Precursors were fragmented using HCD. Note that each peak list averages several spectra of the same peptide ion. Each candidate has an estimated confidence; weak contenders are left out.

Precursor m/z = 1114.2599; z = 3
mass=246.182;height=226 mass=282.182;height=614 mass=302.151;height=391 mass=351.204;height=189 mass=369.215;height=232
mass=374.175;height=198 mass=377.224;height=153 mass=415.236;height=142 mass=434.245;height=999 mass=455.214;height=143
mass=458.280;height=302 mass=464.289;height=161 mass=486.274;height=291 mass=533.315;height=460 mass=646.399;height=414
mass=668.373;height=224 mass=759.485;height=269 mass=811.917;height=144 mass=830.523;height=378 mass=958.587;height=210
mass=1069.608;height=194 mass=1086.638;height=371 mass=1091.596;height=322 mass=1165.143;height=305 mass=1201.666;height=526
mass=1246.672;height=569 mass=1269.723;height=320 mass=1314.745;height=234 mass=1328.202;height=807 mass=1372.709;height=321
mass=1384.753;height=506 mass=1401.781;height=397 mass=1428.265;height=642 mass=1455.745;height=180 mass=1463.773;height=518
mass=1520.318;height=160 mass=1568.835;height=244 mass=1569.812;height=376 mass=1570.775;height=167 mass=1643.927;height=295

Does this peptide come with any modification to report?
No, none.

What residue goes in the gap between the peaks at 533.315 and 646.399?
That is a gap of 113.084, so it matches leucine or isoleucine (L/I) (residue mass 113.084).

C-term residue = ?
Lysine, i.e. K.

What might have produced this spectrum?
GFPLASLYYFGRPVEELSLDQQALLVGMVK
Confidence: secure, 99%

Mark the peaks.
434.245 y4+ | 1328.202 y23++ | 1428.265 y25++ | 282.182 int(PLA) | 1246.672 y22++ | 1201.666 y11+ | 1463.773 y26++ | 1384.753 y24++ | 533.315 y5+ | 646.399 y6+ | 1401.781 y13+ | 302.151 b3+ | 830.523 y8+ | 1086.638 y10+ | 1091.596 y20++ | 1372.709 b12+ | 1165.143 y21++ | 458.280 a5+ | 1643.927 y15+ | 486.274 b5+ | 759.485 y7+ | 1568.835 b14+ | 1314.745 y12+ | 369.215 int(PLAS) | 246.182 y2+ | 668.373 b7-H2O+ | 958.587 y9+ | 1069.608 y10-NH3+ | 1520.318 y27++ | 377.224 y3+ | 455.214 int(PVEE) | 415.236 b4+

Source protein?
Penicillin-binding protein 1B (mrcB, P02919), residues 326 to 355.